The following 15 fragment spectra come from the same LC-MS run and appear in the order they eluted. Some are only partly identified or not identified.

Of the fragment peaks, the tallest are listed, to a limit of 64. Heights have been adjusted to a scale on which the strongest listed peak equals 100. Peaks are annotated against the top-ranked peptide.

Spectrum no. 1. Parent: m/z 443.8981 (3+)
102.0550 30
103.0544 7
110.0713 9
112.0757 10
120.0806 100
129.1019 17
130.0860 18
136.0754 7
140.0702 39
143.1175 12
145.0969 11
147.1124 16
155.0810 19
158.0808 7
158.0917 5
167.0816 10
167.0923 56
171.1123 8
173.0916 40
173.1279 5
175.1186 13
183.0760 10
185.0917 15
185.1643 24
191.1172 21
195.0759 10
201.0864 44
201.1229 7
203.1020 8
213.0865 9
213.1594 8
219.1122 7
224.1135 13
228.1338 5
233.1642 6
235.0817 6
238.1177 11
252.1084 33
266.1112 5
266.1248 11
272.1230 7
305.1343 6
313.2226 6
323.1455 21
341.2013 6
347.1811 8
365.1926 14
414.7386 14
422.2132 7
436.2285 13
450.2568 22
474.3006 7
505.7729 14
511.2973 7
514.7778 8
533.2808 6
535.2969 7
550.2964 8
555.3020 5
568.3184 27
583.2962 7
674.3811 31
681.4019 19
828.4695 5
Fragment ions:
  102.0550 a1
  110.0713 immonium H
  120.0806 immonium F
  129.1019 y1-H2O
  130.0860 y1-NH3
  147.1124 y1
  203.1020 a2
  213.0865 b2-H2O
  272.1230 int AEA
  323.1455 int GH[+57.0215]A
  341.2013 y6++
  365.1926 int LGH[+57.0215]
  414.7386 y7++
  422.2132 int GH[+57.0215]AV
  436.2285 int LGH[+57.0215]A
  450.2568 y8++
  505.7729 y9-H2O++
  511.2973 y4
  514.7778 y9++
  550.2964 y10++
  568.3184 y5
  681.4019 y6
  828.4695 y7
Best candidate: ETAEAFLGH[+57.0215]AVK
P(correct): 70%

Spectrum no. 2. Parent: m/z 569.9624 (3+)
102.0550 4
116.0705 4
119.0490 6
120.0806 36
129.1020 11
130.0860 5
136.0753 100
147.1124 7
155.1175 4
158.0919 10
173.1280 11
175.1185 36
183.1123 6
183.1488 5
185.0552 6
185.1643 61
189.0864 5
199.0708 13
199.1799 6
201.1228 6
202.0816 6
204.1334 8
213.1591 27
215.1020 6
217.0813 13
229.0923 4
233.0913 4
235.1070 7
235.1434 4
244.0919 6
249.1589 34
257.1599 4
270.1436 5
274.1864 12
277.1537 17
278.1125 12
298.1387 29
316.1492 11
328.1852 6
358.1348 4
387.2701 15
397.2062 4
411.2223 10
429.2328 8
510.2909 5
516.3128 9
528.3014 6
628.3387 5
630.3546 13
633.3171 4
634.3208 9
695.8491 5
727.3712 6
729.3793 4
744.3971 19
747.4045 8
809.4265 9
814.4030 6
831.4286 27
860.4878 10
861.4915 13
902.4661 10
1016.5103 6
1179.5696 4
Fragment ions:
  102.0550 immonium E
  136.0753 immonium Y
  158.0919 y1-NH3
  173.1280 int TV-CO
  175.1185 y1
  183.1123 int TV-H2O
  185.1643 a2
  189.0864 int DT-CO
  199.0708 int DT-H2O
  201.1228 int TV
  202.0816 int SN
  213.1591 b2
  215.1020 int VD
  217.0813 int DT
  229.0923 int NN
  244.0919 int NE
  257.1599 y2-NH3
  274.1864 y2
  278.1125 int YN
  298.1387 int VDT-H2O
  316.1492 int VDT
  328.1852 b3
  358.1348 int NNE
  387.2701 y3
  411.2223 b4-H2O
  429.2328 b4
  510.2909 b5-H2O
  516.3128 y4
  528.3014 b5
  630.3546 y5
  727.3712 y6-NH3
  744.3971 y6
  814.4030 y7-NH3
  831.4286 y7
  902.4661 y8
  1016.5103 y9
  1179.5696 y10
Best candidate: IVDTVYNASNNELVR at M+1
P(correct): 99%

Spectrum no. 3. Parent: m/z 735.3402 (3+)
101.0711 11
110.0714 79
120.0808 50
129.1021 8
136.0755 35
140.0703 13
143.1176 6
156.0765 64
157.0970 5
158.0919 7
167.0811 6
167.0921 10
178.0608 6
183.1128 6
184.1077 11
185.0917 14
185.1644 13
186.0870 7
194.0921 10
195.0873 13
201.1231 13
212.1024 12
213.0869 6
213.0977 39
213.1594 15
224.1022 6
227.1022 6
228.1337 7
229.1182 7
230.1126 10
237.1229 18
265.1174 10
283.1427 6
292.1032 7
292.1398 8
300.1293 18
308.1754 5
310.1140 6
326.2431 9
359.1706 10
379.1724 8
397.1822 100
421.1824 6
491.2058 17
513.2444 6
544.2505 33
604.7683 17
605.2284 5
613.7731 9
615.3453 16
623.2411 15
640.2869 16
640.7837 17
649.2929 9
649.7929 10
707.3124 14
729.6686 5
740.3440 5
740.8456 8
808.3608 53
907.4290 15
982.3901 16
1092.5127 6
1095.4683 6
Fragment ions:
  101.0711 a1
  110.0714 immonium H
  120.0808 immonium F
  136.0755 immonium Y
  156.0765 y1
  157.0970 int PS-CO
  158.0919 int NA-CO
  167.0811 int PS-H2O
  183.1128 int VT-H2O
  185.0917 int PS
  186.0870 int NA
  195.0873 y2-H2O
  201.1231 int VT
  212.1024 b2-H2O
  213.0869 b2-NH3
  213.0977 y2
  228.1337 int IN
  229.1182 int DI
  230.1126 b2
  237.1229 int TY-CO
  265.1174 int TY
  292.1398 int PGH
  300.1293 y3
  359.1706 b3-H2O
  379.1724 y4-H2O
  397.1822 y4
  421.1824 int PGHE
  491.2058 b9-H2O++
  513.2444 b5-H2O
  544.2505 y5
  604.7683 b11-H2O++
  613.7731 b11++
  623.2411 int PGHESD
  640.2869 b12-H2O++
  640.7837 b12-NH3++
  649.2929 b12++
  649.7929 b12++ isotope
  707.3124 y6
  729.6686 p-NH3+++
  740.3440 b14-H2O++
  740.8456 b14-H2O++ isotope
  808.3608 y7
  907.4290 y8
  982.3901 b9-NH3
  1092.5127 y10
  1095.4683 b10-NH3
Best candidate: QTFPGHESDINAVTYFPSGH
P(correct): 99%

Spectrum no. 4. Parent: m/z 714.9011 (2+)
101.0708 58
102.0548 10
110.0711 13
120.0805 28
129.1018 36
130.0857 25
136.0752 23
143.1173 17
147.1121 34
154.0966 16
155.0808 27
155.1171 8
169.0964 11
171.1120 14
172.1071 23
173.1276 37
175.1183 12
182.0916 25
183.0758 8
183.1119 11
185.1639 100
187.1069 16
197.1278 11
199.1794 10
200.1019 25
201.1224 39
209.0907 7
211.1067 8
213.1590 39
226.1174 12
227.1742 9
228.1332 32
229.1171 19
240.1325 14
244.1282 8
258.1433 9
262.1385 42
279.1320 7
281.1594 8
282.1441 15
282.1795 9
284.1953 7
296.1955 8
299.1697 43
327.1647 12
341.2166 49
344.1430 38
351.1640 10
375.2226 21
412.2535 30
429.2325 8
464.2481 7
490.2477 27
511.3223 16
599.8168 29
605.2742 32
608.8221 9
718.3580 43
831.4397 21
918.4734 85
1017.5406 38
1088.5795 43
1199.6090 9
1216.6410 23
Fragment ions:
  101.0708 immonium Q
  129.1018 y1-H2O
  130.0857 y1-NH3
  143.1173 int AV-CO
  147.1121 y1
  169.0964 int VS-H2O
  171.1120 int AV
  172.1071 int QA-CO
  173.1276 int SL-CO
  183.1119 int SL-H2O
  185.1639 a2
  187.1069 int VS
  199.1794 int LL-CO
  200.1019 int QA
  201.1224 int SL
  213.1590 b2
  227.1742 int LL
  228.1332 int VQ
  229.1171 int LD
  240.1325 int AVS-H2O
  244.1282 y2-H2O
  258.1433 int AVS
  262.1385 y2
  299.1697 int VQA
  341.2166 b3
  344.1430 int LDD
  375.2226 y3
  412.2535 b4
  429.2325 int SLLD
  490.2477 y4
  511.3223 b5
  599.8168 y11-H2O++
  605.2742 y5
  608.8221 y11++
  718.3580 y6
  831.4397 y7
  918.4734 y8
  1017.5406 y9
  1088.5795 y10
  1199.6090 y11-NH3
  1216.6410 y11
Best candidate: IVQAVSLLDDLDK
P(correct): 99%

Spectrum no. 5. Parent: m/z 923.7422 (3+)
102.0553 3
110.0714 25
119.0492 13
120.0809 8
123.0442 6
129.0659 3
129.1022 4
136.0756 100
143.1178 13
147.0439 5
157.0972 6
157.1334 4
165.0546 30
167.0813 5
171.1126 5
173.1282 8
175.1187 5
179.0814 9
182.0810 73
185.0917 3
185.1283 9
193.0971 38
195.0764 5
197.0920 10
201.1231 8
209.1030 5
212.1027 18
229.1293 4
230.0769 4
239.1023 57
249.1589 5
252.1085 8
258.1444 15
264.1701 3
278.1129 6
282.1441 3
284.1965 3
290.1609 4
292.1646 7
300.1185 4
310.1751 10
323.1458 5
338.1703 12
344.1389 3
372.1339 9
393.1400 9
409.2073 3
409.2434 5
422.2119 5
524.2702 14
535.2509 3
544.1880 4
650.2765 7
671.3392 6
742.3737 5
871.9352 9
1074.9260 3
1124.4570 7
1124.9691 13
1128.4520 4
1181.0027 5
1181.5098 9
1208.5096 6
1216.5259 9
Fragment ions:
  102.0553 immonium E
  110.0714 immonium H
  129.1022 int VG-CO
  136.0756 immonium Y
  143.1178 int GI-CO
  157.0972 int VG
  157.1334 int LA-CO
  167.0813 int PS-H2O
  171.1126 int GI
  182.0810 y1
  185.0917 int PS
  185.1283 int LA
  209.1030 int HA
  212.1027 int PN
  230.0769 int ND
  239.1023 y2
  252.1085 int NH
  258.1444 b3
  278.1129 int YN
  284.1965 int AVL
  300.1185 int PSD
  323.1458 int NHA
  338.1703 y3
  372.1339 int PNC[+57.0215]
  393.1400 int YND
  409.2073 y4
  422.2119 int VNHA
  535.2509 b5
  544.1880 int PSDED
  650.2765 b6
  1074.9260 b19++
  1124.4570 b20++
  1181.0027 b21++
  1181.5098 b21++ isotope
  1216.5259 b22++
Best candidate: SGIYNDPNC[+57.0215]PSDEDYVNHAVLAVGY
P(correct): 90%

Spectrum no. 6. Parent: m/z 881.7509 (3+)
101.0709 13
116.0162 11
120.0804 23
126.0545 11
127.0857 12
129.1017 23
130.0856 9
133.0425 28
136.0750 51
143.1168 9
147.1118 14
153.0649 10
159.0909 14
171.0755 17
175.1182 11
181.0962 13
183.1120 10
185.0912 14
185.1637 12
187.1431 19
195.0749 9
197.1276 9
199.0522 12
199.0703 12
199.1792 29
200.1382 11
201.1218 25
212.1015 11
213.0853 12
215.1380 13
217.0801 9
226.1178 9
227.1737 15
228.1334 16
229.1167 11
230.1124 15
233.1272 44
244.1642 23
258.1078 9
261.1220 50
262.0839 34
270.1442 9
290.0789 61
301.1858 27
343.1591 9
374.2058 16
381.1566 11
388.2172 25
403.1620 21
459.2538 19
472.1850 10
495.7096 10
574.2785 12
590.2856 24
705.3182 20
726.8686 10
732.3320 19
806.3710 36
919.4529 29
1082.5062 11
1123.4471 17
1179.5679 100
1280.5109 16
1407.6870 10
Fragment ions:
  101.0709 immonium Q
  129.1017 y1-H2O
  130.0856 y1-NH3
  133.0425 a1
  136.0750 immonium Y
  147.1118 y1
  183.1120 int LS-H2O
  187.1431 int LT-CO
  197.1276 int LT-H2O
  199.0703 int TD-H2O
  200.1382 int IN-CO
  201.1218 int LS
  212.1015 int TQ-H2O
  215.1380 int LT
  217.0801 int TD
  228.1334 int IN
  229.1167 int DI
  230.1124 int TQ
  233.1272 int PY-CO
  244.1642 y2
  261.1220 int PY
  262.0839 a2
  290.0789 b2
  301.1858 y3
  343.1591 int DIN
  374.2058 int LPY
  388.2172 y4
  403.1620 b3
  459.2538 y5
  472.1850 b4-H2O
  574.2785 y6
  590.2856 y11++
  705.3182 y7
  806.3710 y8
  919.4529 y9
  1082.5062 y10
  1123.4471 b10
  1179.5679 y11
Best candidate: C[+57.0215]ELSSTTQTDINLPYLTMDASGPK at M+1
P(correct): 99%

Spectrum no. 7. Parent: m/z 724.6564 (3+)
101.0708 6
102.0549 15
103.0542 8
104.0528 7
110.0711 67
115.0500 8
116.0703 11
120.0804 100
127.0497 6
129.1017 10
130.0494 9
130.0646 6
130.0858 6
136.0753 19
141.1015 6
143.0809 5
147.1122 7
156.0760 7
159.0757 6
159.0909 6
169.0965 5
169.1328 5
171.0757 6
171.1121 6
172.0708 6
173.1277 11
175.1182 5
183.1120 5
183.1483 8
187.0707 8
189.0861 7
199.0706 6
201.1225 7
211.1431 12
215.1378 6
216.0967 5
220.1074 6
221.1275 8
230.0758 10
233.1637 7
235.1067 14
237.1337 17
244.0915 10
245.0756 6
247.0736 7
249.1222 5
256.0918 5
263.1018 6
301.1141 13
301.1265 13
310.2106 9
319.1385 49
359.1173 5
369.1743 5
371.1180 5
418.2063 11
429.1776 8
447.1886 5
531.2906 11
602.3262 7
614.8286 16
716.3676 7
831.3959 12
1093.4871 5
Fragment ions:
  102.0549 immonium E
  110.0711 immonium H
  115.0500 int GG
  120.0804 immonium F
  136.0753 immonium Y
  159.0757 int GE-CO
  171.0757 b2-H2O
  171.1121 int LG
  172.0708 int NG
  187.0707 int GE
  189.0861 b2
  216.0967 int TN
  221.1275 int TF-CO
  230.0758 int DN
  235.1067 int DF-CO
  237.1337 int VH
  244.0915 int GGE
  245.0756 int ED
  249.1222 int TF
  263.1018 int DF
  301.1141 int DNA
  301.1265 y2-H2O
  319.1385 y2
  359.1173 int GGED
  418.2063 y3
  531.2906 y4
  602.3262 y5
  716.3676 y6
  831.3959 y7
  1093.4871 y9
Best candidate: STNGDTFLGGEDFDNALVHY
P(correct): 90%

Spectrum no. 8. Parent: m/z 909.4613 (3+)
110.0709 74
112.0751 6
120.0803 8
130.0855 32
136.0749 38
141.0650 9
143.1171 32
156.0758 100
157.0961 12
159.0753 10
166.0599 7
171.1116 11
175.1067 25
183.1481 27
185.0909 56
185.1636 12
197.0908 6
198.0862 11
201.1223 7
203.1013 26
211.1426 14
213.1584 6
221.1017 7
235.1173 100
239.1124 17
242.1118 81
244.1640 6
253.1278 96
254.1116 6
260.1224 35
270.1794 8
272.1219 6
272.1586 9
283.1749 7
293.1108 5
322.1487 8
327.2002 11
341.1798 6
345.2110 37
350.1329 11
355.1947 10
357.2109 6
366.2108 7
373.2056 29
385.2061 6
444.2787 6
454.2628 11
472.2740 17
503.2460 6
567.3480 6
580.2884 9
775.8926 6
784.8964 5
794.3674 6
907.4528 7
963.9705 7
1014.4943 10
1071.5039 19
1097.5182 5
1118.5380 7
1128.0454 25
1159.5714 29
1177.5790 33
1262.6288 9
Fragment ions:
  110.0709 immonium H
  136.0749 immonium Y
  141.0650 int TG-H2O
  143.1171 int GI-CO
  156.0758 y1
  157.0961 int GV
  159.0753 int TG
  171.1116 int GI
  175.1067 a2
  183.1481 int PI-CO
  185.0909 b2-H2O
  185.1636 int IV-CO
  201.1223 int VT
  203.1013 b2
  211.1426 int PI
  213.1584 int IV
  221.1017 int TH-H2O
  235.1173 y2-H2O
  239.1124 int TH
  242.1118 b3-H2O
  253.1278 y2
  260.1224 b3
  270.1794 int GIV
  272.1219 int DGV
  272.1586 int TGI
  293.1108 int YE
  345.2110 a4
  350.1329 int YEG
  355.1947 b4-H2O
  366.2108 y3
  373.2056 b4
  444.2787 a5
  454.2628 b5-H2O
  472.2740 b5
  503.2460 int PIYE
  567.3480 b6-H2O
  580.2884 y10++
  1071.5039 y20++
  1128.0454 y21++
  1159.5714 y10
  1177.5790 y22++
  1262.6288 y24++
Best candidate: TTGIVLDTGDGVTHTVPIYEGYALPH
P(correct): 90%

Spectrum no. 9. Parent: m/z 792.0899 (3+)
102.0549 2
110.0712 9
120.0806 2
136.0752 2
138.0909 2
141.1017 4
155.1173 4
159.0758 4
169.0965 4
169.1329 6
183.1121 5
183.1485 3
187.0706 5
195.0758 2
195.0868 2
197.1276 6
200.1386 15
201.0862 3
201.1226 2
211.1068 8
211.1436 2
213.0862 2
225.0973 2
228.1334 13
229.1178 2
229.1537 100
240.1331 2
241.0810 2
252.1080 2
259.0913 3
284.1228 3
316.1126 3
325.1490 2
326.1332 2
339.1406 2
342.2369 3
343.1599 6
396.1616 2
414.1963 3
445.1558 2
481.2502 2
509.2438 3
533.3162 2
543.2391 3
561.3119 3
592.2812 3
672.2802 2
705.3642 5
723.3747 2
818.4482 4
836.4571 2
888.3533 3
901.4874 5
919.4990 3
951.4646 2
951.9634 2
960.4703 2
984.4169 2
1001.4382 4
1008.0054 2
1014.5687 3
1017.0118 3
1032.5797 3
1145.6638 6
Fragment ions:
  102.0549 immonium E
  110.0712 immonium H
  159.0758 int DA-CO
  169.1329 int PV-CO
  187.0706 int DA
  195.0868 int GH
  197.1276 int PV
  200.1386 a2
  201.0862 int AE
  201.1226 int LD-CO
  211.1068 b2-NH3
  211.1436 y2-H2O
  225.0973 int HS
  228.1334 b2
  229.1178 int LD
  229.1537 y2
  241.0810 int EE-H2O
  252.1080 int GGH
  259.0913 int EE
  316.1126 int DAE
  325.1490 b3-H2O
  326.1332 b3-NH3
  339.1406 int GGHS
  342.2369 y3
  343.1599 b3
  414.1963 b4
  445.1558 int DAEE
  543.2391 b5
  561.3119 int PVIGGH
  672.2802 b6
  888.3533 b8
  951.4646 b19-H2O++
  951.9634 b19-H2O++ isotope
  960.4703 b19++
  984.4169 b9-NH3
  1001.4382 b9
  1008.0054 b20-H2O++
  1017.0118 b20++
Best candidate: NLDAEETDIPVIGGHSGITIIPL
P(correct): 90%

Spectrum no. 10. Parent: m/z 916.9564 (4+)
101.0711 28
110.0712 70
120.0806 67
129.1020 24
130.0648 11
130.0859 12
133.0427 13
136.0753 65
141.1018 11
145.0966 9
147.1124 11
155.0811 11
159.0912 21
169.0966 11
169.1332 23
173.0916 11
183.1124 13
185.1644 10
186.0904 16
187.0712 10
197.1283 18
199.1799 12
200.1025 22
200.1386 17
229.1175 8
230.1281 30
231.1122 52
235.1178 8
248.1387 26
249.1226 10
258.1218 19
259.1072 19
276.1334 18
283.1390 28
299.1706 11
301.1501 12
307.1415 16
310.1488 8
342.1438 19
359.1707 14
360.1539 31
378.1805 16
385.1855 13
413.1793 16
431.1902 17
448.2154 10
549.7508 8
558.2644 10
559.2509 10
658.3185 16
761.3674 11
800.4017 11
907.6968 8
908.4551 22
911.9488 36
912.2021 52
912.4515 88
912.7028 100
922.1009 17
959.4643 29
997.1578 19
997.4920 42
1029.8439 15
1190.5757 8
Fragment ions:
  101.0711 a1
  110.0712 immonium H
  120.0806 immonium F
  129.1020 y1-H2O
  130.0859 y1-NH3
  133.0427 immonium C(cam)
  136.0753 immonium Y
  145.0966 int TA-CO
  147.1124 y1
  155.0811 int PG
  169.1332 int PV-CO
  173.0916 int TA
  197.1283 int PV
  200.1025 int AQ
  229.1175 int LD
  231.1122 int FT-H2O
  235.1178 int HP
  248.1387 a2
  249.1226 int FT
  258.1218 b2-H2O
  259.1072 b2-NH3
  276.1334 b2
  283.1390 int PGQ
  299.1706 int AQV
  301.1501 int TAQ
  307.1415 y2
  310.1488 int HTA
  359.1707 b3-H2O
  360.1539 b3-NH3
  378.1805 y3
  431.1902 b4-NH3
  448.2154 b4
  558.2644 b5-H2O
  559.2509 b5-NH3
  658.3185 b6-NH3
  761.3674 y13++
  800.4017 y7
  911.9488 p-H2O++++
  912.2021 p-NH3++++
  912.4515 p-NH3++++ isotope
  912.7028 p-NH3++++ 2nd isotope
  1029.8439 y28+++
  1190.5757 y22++
Best candidate: QFTAQVIIMNHPGQIAAGYTPVLDC[+57.0215]HTAHIAC[+57.0215]K at M+2
P(correct): 85%

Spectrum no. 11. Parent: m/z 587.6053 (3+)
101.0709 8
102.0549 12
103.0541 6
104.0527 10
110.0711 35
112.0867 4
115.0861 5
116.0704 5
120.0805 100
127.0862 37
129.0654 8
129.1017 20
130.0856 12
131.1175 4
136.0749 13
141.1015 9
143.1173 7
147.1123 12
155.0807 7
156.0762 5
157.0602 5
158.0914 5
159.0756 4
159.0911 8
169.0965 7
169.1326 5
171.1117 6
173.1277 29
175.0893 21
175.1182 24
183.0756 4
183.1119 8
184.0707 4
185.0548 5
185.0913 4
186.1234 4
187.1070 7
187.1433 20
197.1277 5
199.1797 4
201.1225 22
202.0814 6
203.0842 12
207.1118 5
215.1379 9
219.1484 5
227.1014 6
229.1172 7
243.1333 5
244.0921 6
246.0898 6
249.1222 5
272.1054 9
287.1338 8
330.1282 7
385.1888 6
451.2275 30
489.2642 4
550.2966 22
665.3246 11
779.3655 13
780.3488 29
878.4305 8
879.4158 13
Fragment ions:
  102.0549 immonium E
  104.0527 immonium M
  112.0867 immonium R-NH3
  120.0805 immonium F
  158.0914 y1-NH3
  175.0893 a2
  175.1182 y1
  203.0842 b2
  272.1054 b3-H2O
  287.1338 y2-NH3
  330.1282 int VN[+0.9840]D
  385.1888 b4-H2O
  451.2275 y3
  550.2966 y4
  665.3246 y5
  780.3488 y6
  879.4158 y7
Best candidate: AMSIMNSFVN[+0.9840]DVFER
P(correct): 70%
Alternative assignments: AMSIMN[+0.9840]SFVNDVFER, probability 25%
Same sequence; the site is what is uncertain.

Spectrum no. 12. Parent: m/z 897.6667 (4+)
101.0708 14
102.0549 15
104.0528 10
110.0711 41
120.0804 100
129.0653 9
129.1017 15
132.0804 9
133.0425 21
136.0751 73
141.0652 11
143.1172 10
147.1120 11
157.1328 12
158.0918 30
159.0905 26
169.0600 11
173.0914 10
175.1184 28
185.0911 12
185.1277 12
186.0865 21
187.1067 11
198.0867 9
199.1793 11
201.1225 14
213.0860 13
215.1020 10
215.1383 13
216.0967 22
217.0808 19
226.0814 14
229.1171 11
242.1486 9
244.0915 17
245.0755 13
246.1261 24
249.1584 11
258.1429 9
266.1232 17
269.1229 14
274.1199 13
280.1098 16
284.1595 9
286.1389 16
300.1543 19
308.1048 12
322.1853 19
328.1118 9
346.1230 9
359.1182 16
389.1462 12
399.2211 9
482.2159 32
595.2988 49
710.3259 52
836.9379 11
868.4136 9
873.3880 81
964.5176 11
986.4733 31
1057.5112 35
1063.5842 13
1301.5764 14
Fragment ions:
  101.0708 immonium Q
  102.0549 immonium E
  110.0711 immonium H
  120.0804 immonium F
  133.0425 immonium C(cam)
  136.0751 immonium Y
  157.1328 int AL-CO
  158.0918 a2
  169.0600 b2-NH3
  173.0914 int AT
  175.1184 y1
  185.1277 int AL
  186.0865 b2
  187.1067 int SV
  198.0867 int NT-H2O
  201.1225 int LS
  215.1383 int TL
  216.0967 int NT
  217.0808 int TD
  226.0814 int EN-H2O
  229.1171 int VE
  242.1486 int QL
  244.0915 int EN
  245.0755 int DE
  246.1261 int C[+57.0215]I-CO
  266.1232 int HQ
  269.1229 b3-H2O
  274.1199 int C[+57.0215]I
  280.1098 int FC[+57.0215]-CO
  308.1048 int FC[+57.0215]
  322.1853 y2
  328.1118 int TDE-H2O
  346.1230 int TDE
  359.1182 int DNE
  389.1462 int C[+57.0215]ID
  482.2159 y3
  595.2988 y4
  710.3259 y5
  868.4136 b16-NH3++
  873.3880 y6
  964.5176 b9
  986.4733 y7
  1057.5112 y8
  1063.5842 b10
  1301.5764 b23++
Best candidate: NATLSVHQLVENTDETFC[+57.0215]IDNEALYDIC[+57.0215]FR
P(correct): 90%

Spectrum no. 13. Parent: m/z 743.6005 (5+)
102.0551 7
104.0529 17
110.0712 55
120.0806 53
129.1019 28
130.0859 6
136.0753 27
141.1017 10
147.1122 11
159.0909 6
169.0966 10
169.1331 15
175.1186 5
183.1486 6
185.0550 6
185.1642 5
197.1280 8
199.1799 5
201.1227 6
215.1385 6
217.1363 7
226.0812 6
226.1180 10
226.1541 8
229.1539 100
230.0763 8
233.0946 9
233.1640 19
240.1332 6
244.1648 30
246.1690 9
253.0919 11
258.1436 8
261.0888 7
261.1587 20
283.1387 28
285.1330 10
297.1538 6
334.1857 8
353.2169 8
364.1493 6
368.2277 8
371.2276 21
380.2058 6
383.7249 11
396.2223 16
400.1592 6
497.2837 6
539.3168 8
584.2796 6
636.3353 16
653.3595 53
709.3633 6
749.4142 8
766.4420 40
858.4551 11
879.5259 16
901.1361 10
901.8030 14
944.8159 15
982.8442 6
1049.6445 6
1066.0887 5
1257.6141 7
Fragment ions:
  102.0551 immonium E
  104.0529 immonium M
  110.0712 immonium H
  120.0806 immonium F
  129.1019 y1-H2O
  130.0859 y1-NH3
  141.1017 int PA-CO
  147.1122 y1
  169.0966 int PA
  169.1331 int PV-CO
  197.1280 int PV
  201.1227 int IS
  226.1180 int PQ
  226.1541 y2-H2O
  230.0763 int DN
  233.0946 int ME-CO
  240.1332 b2-H2O
  244.1648 y2
  253.0919 int HD
  258.1436 b2
  261.0888 int ME
  261.1587 b5-H2O++
  283.1387 int PAN
  285.1330 int FH
  297.1538 int PQA
  334.1857 int PVH
  353.2169 b3-H2O
  371.2276 b3
  383.7249 b7++
  396.2223 int IPAN
  400.1592 int FHD
  497.2837 int VHFL
  539.3168 b5
  636.3353 b6-NH3
  653.3595 b6
  749.4142 b7-NH3
  766.4420 b7
  879.5259 b8
  901.1361 y24+++
  944.8159 y25+++
  1049.6445 y9
Best candidate: KEIPANIIMEDDNVLAFHDISPQAPVHFLVIPK at M+3
P(correct): 90%

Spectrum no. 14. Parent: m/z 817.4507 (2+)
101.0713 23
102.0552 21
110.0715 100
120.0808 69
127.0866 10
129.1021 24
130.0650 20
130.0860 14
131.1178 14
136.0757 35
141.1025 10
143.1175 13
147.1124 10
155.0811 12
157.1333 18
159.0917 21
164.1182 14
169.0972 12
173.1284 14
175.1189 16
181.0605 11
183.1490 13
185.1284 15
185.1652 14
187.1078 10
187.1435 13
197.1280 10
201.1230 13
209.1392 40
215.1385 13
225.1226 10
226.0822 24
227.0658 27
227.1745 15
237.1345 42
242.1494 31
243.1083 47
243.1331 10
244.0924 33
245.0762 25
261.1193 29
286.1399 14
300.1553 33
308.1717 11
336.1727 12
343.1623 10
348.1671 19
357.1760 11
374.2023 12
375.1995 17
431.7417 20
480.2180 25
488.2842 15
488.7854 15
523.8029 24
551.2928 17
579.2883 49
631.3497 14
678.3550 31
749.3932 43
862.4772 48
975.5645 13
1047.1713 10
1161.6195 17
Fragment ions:
  101.0713 immonium Q
  102.0552 immonium E
  110.0715 immonium H
  157.1333 int AL-CO
  185.1284 int AL
  209.1392 a2
  227.1745 int LL
  237.1345 b2
  242.1494 int LQ
  243.1083 y2-H2O
  244.0924 y2-NH3
  261.1193 y2
  286.1399 int ADV
  300.1553 int LAD
  343.1623 int VEN
  348.1671 b3-H2O
  357.1760 y3-NH3
  374.2023 y3
  375.1995 b7++
  431.7417 b8++
  480.2180 b4
  488.2842 b9++
  488.7854 b9++ isotope
  523.8029 b10++
  551.2928 a5
  579.2883 b5
  678.3550 b6
  749.3932 b7
  862.4772 b8
  975.5645 b9
  1161.6195 b11
Best candidate: HVENVVALLADVLQN
P(correct): 99%

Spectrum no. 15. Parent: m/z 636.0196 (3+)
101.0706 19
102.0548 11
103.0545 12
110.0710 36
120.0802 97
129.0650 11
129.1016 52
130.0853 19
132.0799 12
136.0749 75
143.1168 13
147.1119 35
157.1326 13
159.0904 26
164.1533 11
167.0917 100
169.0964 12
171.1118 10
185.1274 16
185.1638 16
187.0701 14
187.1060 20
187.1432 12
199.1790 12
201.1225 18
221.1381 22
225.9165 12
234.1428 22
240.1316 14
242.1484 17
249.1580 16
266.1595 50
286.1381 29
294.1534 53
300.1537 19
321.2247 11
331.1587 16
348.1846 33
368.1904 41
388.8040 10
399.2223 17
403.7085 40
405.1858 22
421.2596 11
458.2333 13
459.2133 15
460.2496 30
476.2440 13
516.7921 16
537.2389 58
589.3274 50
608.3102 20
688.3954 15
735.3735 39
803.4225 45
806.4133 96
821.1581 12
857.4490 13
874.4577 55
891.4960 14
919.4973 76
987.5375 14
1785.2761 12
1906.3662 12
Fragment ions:
  101.0706 immonium Q
  102.0548 immonium E
  110.0710 immonium H
  129.1016 y1-H2O
  130.0853 y1-NH3
  143.1168 int VA-CO
  147.1119 y1
  157.1326 int AL-CO
  167.0917 a1
  171.1118 int VA
  185.1274 int AL
  187.0701 int AD
  234.1428 y2
  242.1484 int LQ
  266.1595 a2
  286.1381 int ADV
  294.1534 b2
  300.1537 int LAD
  331.1587 y3-NH3
  348.1846 y3
  368.1904 b6++
  399.2223 int LADV
  403.7085 b7++
  405.1858 b3-H2O
  458.2333 y4-H2O
  459.2133 y4-NH3
  460.2496 b8++
  476.2440 y4
  516.7921 b9++
  537.2389 b4
  589.3274 y5
  688.3954 y6
  735.3735 b6
  803.4225 y7
  806.4133 b7
  874.4577 y8
  891.4960 a8
  919.4973 b8
  987.5375 y9
Best candidate: H[+57.0215]VENVVALLADVLQNSK
P(correct): 65%
Alternative assignments: [+57.0215]-HVENVVALLADVLQNSK, probability 10%
Same sequence; the site is what is uncertain.

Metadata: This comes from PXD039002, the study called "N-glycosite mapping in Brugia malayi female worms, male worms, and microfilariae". Species sampled: Brugia malayi. Sample details: material: microfilariae; time: microfilariae; treatment: PNGase F deglycosylation in 18O water; extract: total tryptic peptides (no enrichment). The protein sample was treated with trypsin for digestion. The instrument in this experiment was Q Exactive; ions were fragmented by HCD.